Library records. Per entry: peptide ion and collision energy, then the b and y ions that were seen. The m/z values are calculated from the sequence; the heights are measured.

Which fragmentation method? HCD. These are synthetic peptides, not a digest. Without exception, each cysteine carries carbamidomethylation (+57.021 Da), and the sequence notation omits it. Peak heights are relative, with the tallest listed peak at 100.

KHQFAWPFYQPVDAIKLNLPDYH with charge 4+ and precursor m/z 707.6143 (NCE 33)
<pre>
156.077; 100 y(1)
181.101; 16 b(4)³⁺
266.161; 9 b(2)
306.666; 1 b(5)²⁺
319.140; 58 y(2)
394.220; 5 b(3)
399.706; 13 b(6)²⁺
434.167; 5 y(3)
448.232; 33 b(7)²⁺
498.937; 8 y(13)³⁺
500.267; 7 y(8)²⁺
521.767; 13 b(8)²⁺
531.220; 58 y(4)
556.809; 2 y(9)²⁺
592.327; 4 y(10)²⁺
603.298; 10 b(9)²⁺
612.325; 14 b(5)
644.304; 10 y(5)
649.841; 12 y(11)²⁺
667.327; 5 b(10)²⁺
677.351; 4 y(17)³⁺
699.375; 6 y(12)²⁺
739.377; 5 y(18)³⁺
747.901; 48 y(13)²⁺
758.347; 12 y(6)
766.413; 5 b(19)³⁺
798.405; 27 b(6)
811.930; 1 y(14)²⁺
871.431; 12 y(7)
893.462; 3 y(15)²⁺
895.457; 2 b(7)
900.452; 3 y(22)³⁺
966.996; 2 y(16)²⁺
999.526; 12 y(8)
1015.523; 3 y(17)²⁺
1042.526; 10 b(8)
1112.610; 4 y(9)
1183.647; 2 y(10)
1205.589; 4 b(9)
1298.674; 1 y(11)
</pre>

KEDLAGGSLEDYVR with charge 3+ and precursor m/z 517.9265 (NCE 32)
<pre>
175.119; 20 y(1)
219.129; 2 y(3)²⁺
258.145; 3 b(2)
274.187; 12 y(2)
279.150; 4 b(5)²⁺
307.661; 4 b(6)²⁺
336.172; 1 b(7)²⁺
373.172; 3 b(3)
379.688; 3 b(8)²⁺
397.706; 3 y(6)²⁺
437.251; 37 y(3)
486.256; 10 b(4)
552.278; 72 y(4)
557.293; 13 b(5)
614.314; 7 b(6)
671.336; 15 b(7)
681.320; 100 y(5)
758.368; 36 b(8)
794.404; 15 y(6)
871.452; 7 b(9)
881.436; 3 y(7)
938.458; 1 y(8)
995.479; 3 y(9)
1115.521; 1 b(11)
</pre>

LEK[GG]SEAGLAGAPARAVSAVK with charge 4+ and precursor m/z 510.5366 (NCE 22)
<pre>
147.113; 1 y(1)
243.134; 5 b(2)
300.187; 1 y(9)³⁺
351.177; 1 b(5)²⁺
366.552; 7 y(12)³⁺
386.695; 5 b(6)²⁺
404.250; 9 y(4)
415.206; 5 b(7)²⁺
423.254; 2 y(14)³⁺
446.933; 2 y(15)³⁺
449.777; 7 y(9)²⁺
471.748; 15 b(8)²⁺
485.296; 5 y(10)²⁺
507.267; 10 b(9)²⁺
513.806; 87 y(11)²⁺
535.777; 1 b(10)²⁺
549.325; 100 y(12)²⁺
599.671; 12 y(18)³⁺
605.867; 9 y(13)²⁺
634.378; 18 y(14)²⁺
642.685; 4 y(19)³⁺
669.896; 6 y(15)²⁺
701.346; 4 b(5)
772.384; 6 b(6)
829.405; 19 b(7)
942.489; 7 b(8)
</pre>

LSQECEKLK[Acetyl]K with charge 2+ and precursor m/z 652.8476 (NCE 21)
<pre>
147.113; 48 y(1)
317.218; 21 y(2)
430.302; 11 y(3)
458.225; 13 b(4)
552.790; 69 y(8)²⁺
558.397; 24 y(4)
579.795; 27 b(9)²⁺
596.306; 100 y(9)²⁺
747.298; 12 b(6)
847.471; 35 y(6)
875.393; 9 b(7)
976.513; 40 y(7)
988.477; 21 b(8)
1104.572; 10 y(8)
1158.582; 69 b(9)
</pre>

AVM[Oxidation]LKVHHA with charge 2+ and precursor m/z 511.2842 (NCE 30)
<pre>
171.113; 45 b(2)
227.114; 85 y(2)
318.148; 57 b(3)
364.173; 22 y(3)
426.231; 100 y(7)²⁺
463.241; 31 y(4)
466.760; 27 b(8)²⁺
475.766; 75 y(8)²⁺
591.336; 39 y(5)
658.396; 12 b(6)
704.420; 44 y(6)
795.455; 45 b(7)
851.456; 34 y(7)
</pre>

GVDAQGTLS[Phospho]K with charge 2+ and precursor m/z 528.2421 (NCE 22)
<pre>
147.113; 2 y(1)
157.097; 47 b(2)
272.124; 39 b(3)
314.111; 6 y(2)
343.161; 22 b(4)
357.165; 3 y(6)²⁺
427.195; 2 y(3)
450.197; 14 y(8)²⁺
471.220; 17 b(5)
499.731; 1 y(9)²⁺
528.241; 77 b(6)
585.264; 47 y(5)
629.289; 2 b(7)
713.323; 9 y(6)
742.373; 2 b(8)
784.360; 27 y(7)
899.387; 100 y(8)
</pre>

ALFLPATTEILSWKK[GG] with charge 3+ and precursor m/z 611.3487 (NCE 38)
<pre>
185.128; 86 b(2)
261.156; 77 y(1)
332.197; 78 b(3)
389.251; 100 y(2)
575.330; 43 y(3)
662.362; 95 y(4)
694.383; 25 y(11)²⁺
775.446; 69 y(5)
888.530; 33 y(6)
944.509; 12 b(9)
1017.573; 11 y(7)
1118.620; 18 y(8)
1219.668; 12 y(9)
1290.705; 9 y(10)
</pre>